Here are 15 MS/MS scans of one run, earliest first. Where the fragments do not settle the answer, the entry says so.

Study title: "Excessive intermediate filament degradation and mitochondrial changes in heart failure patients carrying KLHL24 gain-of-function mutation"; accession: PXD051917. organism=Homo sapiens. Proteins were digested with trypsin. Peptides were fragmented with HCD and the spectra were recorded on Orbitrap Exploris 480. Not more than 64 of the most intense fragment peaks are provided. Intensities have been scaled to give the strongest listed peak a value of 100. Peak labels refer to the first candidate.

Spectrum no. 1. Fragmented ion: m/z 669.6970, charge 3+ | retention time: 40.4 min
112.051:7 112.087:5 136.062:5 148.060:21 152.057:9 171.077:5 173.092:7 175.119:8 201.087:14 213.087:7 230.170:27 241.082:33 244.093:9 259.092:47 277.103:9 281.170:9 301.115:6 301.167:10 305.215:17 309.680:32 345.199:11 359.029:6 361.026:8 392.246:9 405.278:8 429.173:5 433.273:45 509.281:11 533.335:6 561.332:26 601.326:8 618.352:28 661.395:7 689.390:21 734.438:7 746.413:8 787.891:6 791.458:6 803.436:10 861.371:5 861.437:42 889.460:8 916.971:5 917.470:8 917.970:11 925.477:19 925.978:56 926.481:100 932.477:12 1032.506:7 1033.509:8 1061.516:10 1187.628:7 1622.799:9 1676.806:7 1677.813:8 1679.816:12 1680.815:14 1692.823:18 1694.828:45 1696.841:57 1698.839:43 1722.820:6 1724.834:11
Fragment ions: y4 (734.438); y5 (791.458); y7^2 (509.281); y9 (1187.628); b1 (392.246); b5-17 (803.436); immonium R-17 (112.087); intact tag (305.215)
Assignment: [TMTpro]-SSQGRP[Oxidation]GP[Oxidation]P[Oxidation]GP[Oxidation]P[Oxidation]GK[TMTpro] (prob. 40%)

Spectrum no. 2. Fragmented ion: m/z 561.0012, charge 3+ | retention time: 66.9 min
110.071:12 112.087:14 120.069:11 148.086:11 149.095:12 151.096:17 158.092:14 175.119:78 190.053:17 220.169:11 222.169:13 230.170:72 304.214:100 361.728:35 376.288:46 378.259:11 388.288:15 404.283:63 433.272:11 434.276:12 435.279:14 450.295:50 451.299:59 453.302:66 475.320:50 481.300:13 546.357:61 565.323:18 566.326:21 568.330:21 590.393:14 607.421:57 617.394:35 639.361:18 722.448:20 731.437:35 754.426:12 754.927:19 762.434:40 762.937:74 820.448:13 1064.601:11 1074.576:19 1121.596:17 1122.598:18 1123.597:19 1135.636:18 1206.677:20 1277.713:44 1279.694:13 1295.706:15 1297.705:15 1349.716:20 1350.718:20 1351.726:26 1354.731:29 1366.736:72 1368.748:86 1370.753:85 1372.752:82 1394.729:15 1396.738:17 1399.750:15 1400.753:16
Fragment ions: y1 (175.119); y2 (607.421); y2^2 (304.214); y3 (722.448); y3^2 (361.728); y6 (1064.601); y7 (1135.636); y8 (1206.677); y9 (1277.713); y9^2 (639.361); b1 (404.283); b2 (475.320); b3 (546.357); b4 (617.394); b5 (731.437); b8 (1074.576); y1-17 (158.092); y2-17 (590.393); y4-17 (820.448); a1 (376.288); immonium R-17 (112.087)
Assignment: [TMTpro]-VAAANIDDK[TMTpro]R (prob. 99%)

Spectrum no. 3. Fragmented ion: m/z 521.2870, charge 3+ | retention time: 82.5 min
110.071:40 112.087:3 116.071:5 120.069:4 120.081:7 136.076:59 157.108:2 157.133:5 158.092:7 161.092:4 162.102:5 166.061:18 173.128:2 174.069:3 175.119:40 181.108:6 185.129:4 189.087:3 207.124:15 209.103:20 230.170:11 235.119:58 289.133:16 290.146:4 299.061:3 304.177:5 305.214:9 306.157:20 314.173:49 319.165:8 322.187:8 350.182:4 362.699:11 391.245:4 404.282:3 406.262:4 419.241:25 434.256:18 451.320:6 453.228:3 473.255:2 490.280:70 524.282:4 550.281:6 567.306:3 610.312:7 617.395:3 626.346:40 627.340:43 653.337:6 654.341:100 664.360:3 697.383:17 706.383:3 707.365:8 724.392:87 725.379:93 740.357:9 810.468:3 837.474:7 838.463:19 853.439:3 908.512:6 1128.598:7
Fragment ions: y1 (175.119); y2 (306.157); y3 (419.241); y4 (490.280); y5 (627.340); y5^2 (314.173); y6 (724.392); y6^2 (362.699); y7 (837.474); y8 (908.512); y10 (1128.598); b1 (434.256); b3 (654.341); b4 (725.379); b5 (838.463); y1-18 (157.108); y1-17 (158.092); y2-17 (289.133); y4-17 (473.255); y5-17 (610.312); b4-18 (707.365); a1 (406.262); a3 (626.346); a4 (697.383); a5 (810.468); int(AL-28) (157.133); int(HA-28) (181.108); int(AL) (185.129); int(PH-28) (207.124); int(HA) (209.103); int(PH) (235.119); int(HAI) (322.187); int(HAIM) (453.228); int(PHAIM) (550.281); immonium H (110.071); immonium R-17 (112.087); immonium Y (136.076); intact tag (305.214)
Assignment: [TMTpro]-EGYALPHAIMR (prob. 99%)

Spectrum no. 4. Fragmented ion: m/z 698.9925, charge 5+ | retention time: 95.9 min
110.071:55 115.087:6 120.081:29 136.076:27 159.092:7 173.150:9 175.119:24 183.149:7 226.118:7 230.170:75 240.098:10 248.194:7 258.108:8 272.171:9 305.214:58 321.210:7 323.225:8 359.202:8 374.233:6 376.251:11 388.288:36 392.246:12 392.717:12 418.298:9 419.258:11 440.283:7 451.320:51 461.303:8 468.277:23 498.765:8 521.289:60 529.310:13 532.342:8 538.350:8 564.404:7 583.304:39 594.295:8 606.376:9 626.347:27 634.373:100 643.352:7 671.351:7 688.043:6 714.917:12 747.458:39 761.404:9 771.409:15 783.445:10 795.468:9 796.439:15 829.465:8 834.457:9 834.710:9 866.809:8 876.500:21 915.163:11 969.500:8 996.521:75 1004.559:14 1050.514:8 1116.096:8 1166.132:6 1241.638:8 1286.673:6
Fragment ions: y1 (175.119); y2 (272.171); y3 (359.202); y5 (529.310); y6 (643.352); y7 (771.409); y9 (996.521); y9^2 (498.765); y10^2 (714.917); y11^2 (783.445); y15^3 (796.439); y16^3 (829.465); y18^3 (915.163); b1 (392.246); b2 (521.289); b3 (634.373); b4 (747.458); b5 (876.500); b6 (1004.559); b12^3 (688.043); a3 (606.376); int(PQ) (226.118); int(EQ-18) (240.098); int(EQ) (258.108); immonium H (110.071); intact tag (305.214)
Assignment: [TMTpro]-SELIEQVMK[TMTpro]EEHK[TMTpro]PQQNGISPR isolated at M+1 (prob. 99%)

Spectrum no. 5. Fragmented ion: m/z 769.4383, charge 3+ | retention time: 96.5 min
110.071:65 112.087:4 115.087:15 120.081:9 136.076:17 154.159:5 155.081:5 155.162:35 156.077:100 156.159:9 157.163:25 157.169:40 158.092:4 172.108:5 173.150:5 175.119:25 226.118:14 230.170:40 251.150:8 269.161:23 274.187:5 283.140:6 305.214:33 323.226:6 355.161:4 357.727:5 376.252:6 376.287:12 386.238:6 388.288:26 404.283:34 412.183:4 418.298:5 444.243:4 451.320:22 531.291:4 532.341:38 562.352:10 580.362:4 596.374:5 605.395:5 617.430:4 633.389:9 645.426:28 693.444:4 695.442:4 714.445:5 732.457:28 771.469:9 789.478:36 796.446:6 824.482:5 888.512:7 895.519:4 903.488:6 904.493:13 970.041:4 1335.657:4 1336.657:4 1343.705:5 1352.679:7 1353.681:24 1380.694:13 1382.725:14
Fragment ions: y1 (156.077); y2 (269.161); y4 (531.291); b1 (404.283); b2 (532.341); b3 (645.426); b4 (732.457); b5 (789.478); b10 (1343.705); b11^2 (888.512); b12^2 (970.041); y2-18 (251.150); b4-18 (714.445); b5-18 (771.469); a1 (376.287); a3 (617.430); int(GP) (155.081); int(PQ) (226.118); int(GPQ) (283.140); int(PQE) (355.161); int(GPQE) (412.183); int(EK[TMTpro]) (562.352); int(K[TMTpro]Y) (596.374); int(AEK[TMTpro]) (633.389); int(K[TMTpro]YV) (695.442); int(AEK[TMTpro]Y) (796.446); int(EK[TMTpro]YV) (824.482); immonium H (110.071); immonium Y (136.076); intact tag (305.214)
Assignment: [TMTpro]-VQLSGPQEAEK[TMTpro]YVLH (prob. 99%)

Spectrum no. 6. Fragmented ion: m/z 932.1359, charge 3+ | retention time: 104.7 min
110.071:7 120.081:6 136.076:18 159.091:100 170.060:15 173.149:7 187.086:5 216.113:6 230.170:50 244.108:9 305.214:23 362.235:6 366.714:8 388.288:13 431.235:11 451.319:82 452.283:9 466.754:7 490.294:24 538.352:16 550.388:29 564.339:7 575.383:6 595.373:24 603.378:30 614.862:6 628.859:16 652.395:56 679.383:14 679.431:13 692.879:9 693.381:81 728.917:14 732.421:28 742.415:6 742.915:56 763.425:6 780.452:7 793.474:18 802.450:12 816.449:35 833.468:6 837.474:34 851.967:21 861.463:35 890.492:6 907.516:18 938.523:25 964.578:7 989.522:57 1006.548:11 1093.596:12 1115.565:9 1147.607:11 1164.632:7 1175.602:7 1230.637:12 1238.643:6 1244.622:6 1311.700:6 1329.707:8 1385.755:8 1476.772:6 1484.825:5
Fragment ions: y1 (451.319); y2 (538.352); y3 (595.373); y4 (652.395); y5 (780.452); y6 (837.474); y7 (938.523); b1 (362.235); b2 (490.294); b3 (603.378); b4 (732.421); b5 (861.463); b7 (989.522); b8 (1175.602); y5-17 (763.425); b9-18 (1244.622); a3 (575.383); a5 (833.468); a8 (1147.607); int(GW-28) (216.113); int(GW) (244.108); immonium Y (136.076); immonium W (159.091); intact tag (305.214)
Assignment: [TMTpro]-GQIEEAGWSYVGGW[Dioxidation]TGQGGSK[TMTpro] (prob. 45%)

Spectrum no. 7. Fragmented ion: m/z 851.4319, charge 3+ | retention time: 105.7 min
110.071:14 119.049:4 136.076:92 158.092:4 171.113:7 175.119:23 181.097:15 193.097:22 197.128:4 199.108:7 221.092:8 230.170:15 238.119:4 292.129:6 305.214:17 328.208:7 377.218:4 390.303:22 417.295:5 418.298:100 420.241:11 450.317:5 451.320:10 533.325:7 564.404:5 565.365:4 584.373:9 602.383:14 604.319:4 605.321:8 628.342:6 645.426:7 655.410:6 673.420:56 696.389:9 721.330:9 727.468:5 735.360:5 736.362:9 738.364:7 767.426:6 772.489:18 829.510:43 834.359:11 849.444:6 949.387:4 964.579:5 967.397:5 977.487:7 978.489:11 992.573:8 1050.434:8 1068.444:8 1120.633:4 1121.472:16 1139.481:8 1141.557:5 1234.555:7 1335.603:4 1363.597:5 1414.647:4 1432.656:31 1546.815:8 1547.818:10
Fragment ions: no ion series assigned
Assignment: no peptide assigned

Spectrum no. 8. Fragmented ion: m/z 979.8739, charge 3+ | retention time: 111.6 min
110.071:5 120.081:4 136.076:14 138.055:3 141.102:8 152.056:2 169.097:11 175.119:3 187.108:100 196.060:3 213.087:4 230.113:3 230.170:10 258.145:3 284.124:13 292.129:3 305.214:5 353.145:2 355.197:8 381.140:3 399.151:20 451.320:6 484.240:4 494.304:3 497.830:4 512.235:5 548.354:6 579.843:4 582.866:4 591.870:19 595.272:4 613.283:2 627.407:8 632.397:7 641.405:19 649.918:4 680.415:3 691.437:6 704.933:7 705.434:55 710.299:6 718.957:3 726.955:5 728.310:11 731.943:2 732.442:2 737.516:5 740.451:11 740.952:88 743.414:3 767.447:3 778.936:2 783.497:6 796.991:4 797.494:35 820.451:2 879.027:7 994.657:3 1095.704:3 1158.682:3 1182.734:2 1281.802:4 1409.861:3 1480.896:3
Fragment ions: y2 (187.108); y3 (258.145); y4 (355.197); b1 (737.516); b4 (994.657); b4^2 (497.830); b5 (1095.704); b5^2 (548.354); b6 (1182.734); b6^2 (591.870); b7 (1281.802); b7^2 (641.405); b8 (1409.861); b8^2 (705.434); b9 (1480.896); b9^2 (740.952); b10^2 (797.494); b11^2 (879.027); y2-18 (169.097); b6-18^2 (582.866); b7-18^2 (632.397); b9-18^2 (731.943); b9-17^2 (732.442); int(DP) (213.087); int(PAD) (284.124); int(PADD) (399.151); int(PADDL) (512.235); int(PADDLT) (613.283); immonium Y (136.076); intact tag (305.214)
Assignment: [TMTpro]-K[TMTpro]GSITSVQAIYVPADDLTDPAPA (prob. 99%)

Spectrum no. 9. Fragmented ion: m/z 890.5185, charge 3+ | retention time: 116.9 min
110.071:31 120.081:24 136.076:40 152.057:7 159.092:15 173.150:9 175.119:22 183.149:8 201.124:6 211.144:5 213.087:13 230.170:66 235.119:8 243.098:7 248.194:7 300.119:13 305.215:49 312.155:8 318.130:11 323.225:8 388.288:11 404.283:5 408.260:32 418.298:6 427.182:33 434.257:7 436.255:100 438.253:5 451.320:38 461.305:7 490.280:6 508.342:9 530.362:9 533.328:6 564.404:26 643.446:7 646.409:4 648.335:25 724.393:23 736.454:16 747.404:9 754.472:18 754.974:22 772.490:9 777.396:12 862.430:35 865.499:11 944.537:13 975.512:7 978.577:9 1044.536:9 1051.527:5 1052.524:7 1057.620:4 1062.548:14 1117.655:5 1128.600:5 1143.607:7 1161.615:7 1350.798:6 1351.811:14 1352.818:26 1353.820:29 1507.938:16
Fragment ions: y1 (451.320); y2 (564.404); y4 (736.454); y5 (865.499); y6 (978.577); y8 (1507.938); y8^2 (754.472); b1 (436.255); b3 (648.335); b4 (747.404); b5 (862.430); b6 (975.512); b7 (1062.548); b8 (1161.615); b7-18 (1044.536); b8-18 (1143.607); a1 (408.260); int(PDV) (312.155); int(PDVD) (427.182); int(PK[TMTpro]I) (643.446); int(PK[TMTpro]IE) (772.490); int(PK[TMTpro]IEGD) (944.537); intact tag (305.215); y8^2+i (754.974)
Assignment: [TMTpro]-MPDVDISVPK[TMTpro]IEGDLK[TMTpro] isolated at M+1 (prob. 99%)

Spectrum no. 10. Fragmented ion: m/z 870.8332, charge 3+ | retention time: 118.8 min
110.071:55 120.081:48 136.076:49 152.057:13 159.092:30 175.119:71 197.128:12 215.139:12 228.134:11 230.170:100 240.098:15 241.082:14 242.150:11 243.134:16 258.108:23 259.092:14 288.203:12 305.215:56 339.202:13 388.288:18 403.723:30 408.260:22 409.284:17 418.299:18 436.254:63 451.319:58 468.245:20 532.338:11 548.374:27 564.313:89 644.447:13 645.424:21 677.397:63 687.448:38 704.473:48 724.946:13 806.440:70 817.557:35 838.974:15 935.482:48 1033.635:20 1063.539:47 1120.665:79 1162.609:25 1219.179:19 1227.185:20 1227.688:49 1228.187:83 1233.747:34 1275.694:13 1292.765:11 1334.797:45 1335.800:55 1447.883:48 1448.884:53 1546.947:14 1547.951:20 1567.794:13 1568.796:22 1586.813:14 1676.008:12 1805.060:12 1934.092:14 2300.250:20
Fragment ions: y1 (175.119); y3 (704.473); y4 (817.557); y4^2 (409.284); y6 (1033.635); y7 (1120.665); y8 (1233.747); y9 (1334.797); y10 (1447.883); y11 (1546.947); b1 (436.254); b2 (564.313); b3 (677.397); b4 (806.440); b5 (935.482); b6 (1063.539); b7 (1162.609); b8 (1275.694); y3-17 (687.448); a1 (408.260); int(LT-18) (197.128); int(LT) (215.139); int(QV) (228.134); int(EQ-18) (240.098); int(EE-18) (241.082); int(QL) (242.150); int(LE) (243.134); int(EQ) (258.108); int(EE) (259.092); intact tag (305.215); y9+i (1335.800); y10+i (1448.884); y11+i (1547.951)
Assignment: [TMTpro]-MQLEEQVLTISSEIPK[TMTpro]R isolated at M+1 (prob. 99%)

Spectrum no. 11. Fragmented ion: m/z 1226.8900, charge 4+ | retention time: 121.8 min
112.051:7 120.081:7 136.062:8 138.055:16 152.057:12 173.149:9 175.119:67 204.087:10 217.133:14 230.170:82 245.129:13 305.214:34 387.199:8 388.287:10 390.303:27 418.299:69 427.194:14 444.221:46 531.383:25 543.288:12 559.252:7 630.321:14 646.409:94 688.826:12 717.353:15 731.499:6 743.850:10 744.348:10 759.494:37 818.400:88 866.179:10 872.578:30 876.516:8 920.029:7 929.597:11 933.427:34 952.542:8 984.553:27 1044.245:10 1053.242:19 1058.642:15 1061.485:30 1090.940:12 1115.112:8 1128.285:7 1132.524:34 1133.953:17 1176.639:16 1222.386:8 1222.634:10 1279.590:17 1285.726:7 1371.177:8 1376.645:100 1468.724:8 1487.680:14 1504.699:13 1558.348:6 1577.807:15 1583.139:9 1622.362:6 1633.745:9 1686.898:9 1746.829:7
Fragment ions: y1 (175.119); y3 (387.199); y4 (444.221); y5 (543.288); y6 (630.321); y7 (717.353); y8 (818.400); y9 (933.427); y10 (1061.485); y11 (1132.524); y12 (1279.590); y13 (1376.645); y13^2 (688.826); y14 (1504.699); y15 (1633.745); y16 (1746.829); y24^2 (1468.724); b1 (418.299); b2 (531.383); b3 (646.409); b4 (759.494); b5 (872.578); b6 (929.597); b7 (1058.642); b10^2 (876.516); b11^2 (920.029); b12^2 (984.553); b15^3 (866.179); b20^3 (1053.242); b21^3 (1090.940); b22^3 (1133.953); b23^3 (1176.639); y4-17 (427.194); y14-17 (1487.680); y14-18^2 (743.850); y14-17^2 (744.348); a1 (390.303); a4 (731.499); parent-17^4 (1222.386); int(PF-28) (217.133); int(PF) (245.129); int(PFAQD) (559.252); immonium F (120.081); intact tag (305.214); parent-17^4+i (1222.634)
Assignment: [TMTpro]-ILDILGETC[Carbamidomethyl]K[TMTpro]SEPVK[TMTpro]EESSELEQPFAQDTSSVGPDR isolated at M+1 (prob. 99%)

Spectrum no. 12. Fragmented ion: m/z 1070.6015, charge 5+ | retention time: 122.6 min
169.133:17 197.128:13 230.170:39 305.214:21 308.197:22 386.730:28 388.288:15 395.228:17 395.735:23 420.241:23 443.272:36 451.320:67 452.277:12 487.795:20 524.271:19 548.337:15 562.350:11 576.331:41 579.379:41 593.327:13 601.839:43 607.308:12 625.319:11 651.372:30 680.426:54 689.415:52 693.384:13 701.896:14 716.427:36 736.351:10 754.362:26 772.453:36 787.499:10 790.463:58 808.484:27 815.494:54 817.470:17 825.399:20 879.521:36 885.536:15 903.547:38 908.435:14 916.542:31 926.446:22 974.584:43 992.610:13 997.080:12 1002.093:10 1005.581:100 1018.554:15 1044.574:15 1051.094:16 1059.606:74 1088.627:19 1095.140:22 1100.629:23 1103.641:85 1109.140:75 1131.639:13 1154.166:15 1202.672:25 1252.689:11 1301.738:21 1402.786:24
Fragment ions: y1 (451.320); y2 (579.379); y3 (680.426); y4 (808.484); y5 (879.521); y6 (992.610); y8 (1252.689); y12^2 (1005.581); y14^2 (1103.641); y15^2 (1154.166); y23^3 (1044.574); b1 (420.241); b3 (576.331); b4 (689.415); b5 (790.463); b6 (903.547); b7 (974.584); b8 (1088.627); b9 (1202.672); b10 (1301.738); b11 (1402.786); b14^2 (1002.093); b15^2 (1059.606); b16^2 (1109.140); y2-17 (562.350); b5-18 (772.453); b6-18 (885.536); b15-17^2 (1051.094); b16-17^2 (1100.629); a3 (548.337); int(VP-28) (169.133); int(VP) (197.128); int(PPL) (308.197); int(PPLS) (395.228); int(PPLSE) (524.271); int(PPLSET) (625.319); int(PAK[TMTpro]D) (716.427); int(PAK[TMTpro]DV) (815.494); int(PIK[TMTpro]DME) (1018.554); intact tag (305.214)
Assignment: [TMTpro]-DGVLTLANNVTPAK[TMTpro]DVPPLSETEATPVPIK[TMTpro]DMEIAQTQK[TMTpro] isolated at M+1 (prob. 99%)

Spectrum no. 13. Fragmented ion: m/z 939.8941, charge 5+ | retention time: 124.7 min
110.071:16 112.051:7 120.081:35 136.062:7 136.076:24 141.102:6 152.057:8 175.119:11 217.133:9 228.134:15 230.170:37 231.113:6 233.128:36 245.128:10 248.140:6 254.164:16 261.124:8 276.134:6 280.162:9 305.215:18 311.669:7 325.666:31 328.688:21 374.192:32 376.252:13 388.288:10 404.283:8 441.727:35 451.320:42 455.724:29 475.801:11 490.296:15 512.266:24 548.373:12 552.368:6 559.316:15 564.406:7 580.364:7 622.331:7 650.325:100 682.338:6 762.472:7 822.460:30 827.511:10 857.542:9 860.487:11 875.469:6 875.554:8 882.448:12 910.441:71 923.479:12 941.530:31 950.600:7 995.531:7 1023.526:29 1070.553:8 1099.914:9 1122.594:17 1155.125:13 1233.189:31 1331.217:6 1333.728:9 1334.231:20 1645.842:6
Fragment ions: y1 (451.320); y2 (552.368); y5 (950.600); y5^2 (475.801); y12^2 (875.469); y15^2 (1233.189); y15^3 (822.460); y18^3 (941.530); y23^3 (1099.914); b1 (376.252); b2 (490.296); b3 (650.325); b5 (910.441); b6 (1023.526); b7 (1122.594); a3 (622.331); a5 (882.448); a6 (995.531); int(PF-28) (217.133); int(VQ) (228.134); int(PY-28) (233.128); int(PF) (245.128); int(QF-28) (248.140); int(PY) (261.124); int(QF) (276.134); immonium F (120.081); immonium Y (136.076); intact tag (305.215)
Assignment: [TMTpro]-ANC[Carbamidomethyl]PYIVQFGSTDDPFLPWK[TMTpro]EQQEVADRLETK[TMTpro] isolated at M+1 (prob. 90%)

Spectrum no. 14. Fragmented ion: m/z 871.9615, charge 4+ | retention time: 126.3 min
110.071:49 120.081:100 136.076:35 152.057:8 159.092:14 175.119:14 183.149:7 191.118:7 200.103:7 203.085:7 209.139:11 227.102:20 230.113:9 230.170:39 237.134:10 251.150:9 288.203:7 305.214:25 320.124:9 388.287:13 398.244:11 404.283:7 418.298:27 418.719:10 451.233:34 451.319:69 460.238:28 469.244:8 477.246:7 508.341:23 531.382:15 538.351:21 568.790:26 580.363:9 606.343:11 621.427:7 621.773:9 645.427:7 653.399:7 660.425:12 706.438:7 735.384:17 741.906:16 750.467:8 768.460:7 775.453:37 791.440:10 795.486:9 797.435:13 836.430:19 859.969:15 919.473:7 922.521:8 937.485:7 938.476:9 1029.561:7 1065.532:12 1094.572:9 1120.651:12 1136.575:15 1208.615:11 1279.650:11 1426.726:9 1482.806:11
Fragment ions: y1 (451.319); y4 (795.486); y4^2 (398.244); y7 (1120.651); y10 (1482.806); y10^2 (741.906); y11^2 (791.440); y12^2 (859.969); y15^2 (1029.561); y19^3 (797.435); b1 (418.298); b2 (531.382); b3 (660.425); b4 (775.453); b5 (922.521); b7 (1094.572); b9 (1208.615); b10 (1279.650); b11 (1426.726); int(AQ) (200.103); int(HV-28) (209.139); int(PE) (227.102); int(HV) (237.134); int(IH) (251.150); int(DFG) (320.124); int(PEIH) (477.246); immonium H (110.071); immonium F (120.081); immonium Y (136.076); intact tag (305.214)
Assignment: [TMTpro]-LLEDFGDGGAFPEIHVAQYPLDMGRK[TMTpro] isolated at M+1 (prob. 99%)

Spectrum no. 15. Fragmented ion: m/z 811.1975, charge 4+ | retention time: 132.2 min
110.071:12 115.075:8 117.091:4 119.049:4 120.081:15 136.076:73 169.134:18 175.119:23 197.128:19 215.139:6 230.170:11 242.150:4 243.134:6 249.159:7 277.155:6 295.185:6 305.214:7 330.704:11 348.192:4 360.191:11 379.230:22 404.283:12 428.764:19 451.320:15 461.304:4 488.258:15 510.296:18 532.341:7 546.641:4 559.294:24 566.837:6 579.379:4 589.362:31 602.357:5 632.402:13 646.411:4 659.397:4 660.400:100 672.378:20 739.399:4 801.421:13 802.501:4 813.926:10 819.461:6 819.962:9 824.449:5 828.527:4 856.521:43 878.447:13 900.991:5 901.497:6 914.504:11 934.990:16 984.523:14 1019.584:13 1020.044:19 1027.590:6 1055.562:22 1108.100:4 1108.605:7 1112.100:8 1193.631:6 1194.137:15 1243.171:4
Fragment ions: y1 (175.119); y5 (488.258); y6 (559.294); y7 (672.378); y8 (801.421); y9 (914.504); y10 (1027.590); y16^2 (878.447); y17^2 (934.990); y18^2 (984.523); y19^2 (1020.044); y20^2 (1055.562); y21^2 (1112.100); y22^2 (1193.631); y23^2 (1243.171); b1 (404.283); b2 (461.304); b3 (532.341); b4 (589.362); b5 (660.400); b7 (856.521); b8 (1019.584); a5 (632.402); a7 (828.527); int(PV-28) (169.134); int(PV) (197.128); int(LT) (215.139); int(AAV) (242.150); int(EI) (243.134); int(YL-28) (249.159); int(YL) (277.155); int(YLA) (348.192); int(PVY) (360.191); immonium Y (136.076); intact tag (305.214); y22^2+i (1194.137)
Assignment: [TMTpro]-VGAGAPVYLAAVLEYLTAEILELAGNAAR plus a sodium ion in place of a proton (+21.982 Da), site not determined (prob. 90%)